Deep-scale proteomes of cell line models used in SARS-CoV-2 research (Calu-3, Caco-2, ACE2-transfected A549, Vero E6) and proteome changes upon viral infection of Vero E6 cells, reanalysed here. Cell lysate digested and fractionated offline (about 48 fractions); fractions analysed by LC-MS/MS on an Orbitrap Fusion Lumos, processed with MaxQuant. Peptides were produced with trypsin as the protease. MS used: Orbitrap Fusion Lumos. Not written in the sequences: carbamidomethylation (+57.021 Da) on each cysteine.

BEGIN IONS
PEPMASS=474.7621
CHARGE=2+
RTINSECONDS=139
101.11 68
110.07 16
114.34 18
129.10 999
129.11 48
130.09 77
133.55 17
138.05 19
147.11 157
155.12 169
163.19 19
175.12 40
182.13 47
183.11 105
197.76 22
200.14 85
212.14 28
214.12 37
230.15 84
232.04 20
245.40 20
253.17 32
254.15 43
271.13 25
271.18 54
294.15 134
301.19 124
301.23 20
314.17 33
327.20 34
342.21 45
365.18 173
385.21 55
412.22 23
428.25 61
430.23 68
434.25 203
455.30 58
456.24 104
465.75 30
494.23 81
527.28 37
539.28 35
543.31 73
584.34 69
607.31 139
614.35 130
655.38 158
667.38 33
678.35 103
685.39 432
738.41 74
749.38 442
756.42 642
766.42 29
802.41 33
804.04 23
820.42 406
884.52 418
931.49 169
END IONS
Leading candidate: KAAALEAM(ox)K
Probability: 99%
Modifications: oxidation on M8
Precursor mass error: -1.4 ppm
Intensity explained: 77%
Bond coverage: 8 of 8
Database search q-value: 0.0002
Order not shown by the fragments: none
Fragment assignments: 101.11 [a1], 129.10 [y1-H2O], 130.09 [y1-NH3], 147.11 [y1], 182.13 [b2-H2O], 183.11 [b2-NH3], 200.14 [b2], 214.12 [internal AAA], 230.15 [y2-CH4SO], 253.17 [b3-H2O], 254.15 [b3-NH3], 271.18 [b3], 294.15 [y2], 301.19 [y3-CH4SO], 314.17 [internal ALE], 327.20 [internal AAAL], 342.21 [b4], 365.18 [y3], 385.21 [internal AALE], 430.23 [y4-CH4SO], 455.30 [b5], 465.75 [precursor-H2O²⁺], 494.23 [y4], 543.31 [y5-CH4SO], 584.34 [b6], 607.31 [y5], 614.35 [y6-CH4SO], 655.38 [b7], 678.35 [y6], 685.39 [y7-CH4SO], 738.41 [b8-CH4SO], 749.38 [y7], 756.42 [y8-CH4SO], 802.41 [b8], 820.42 [y8]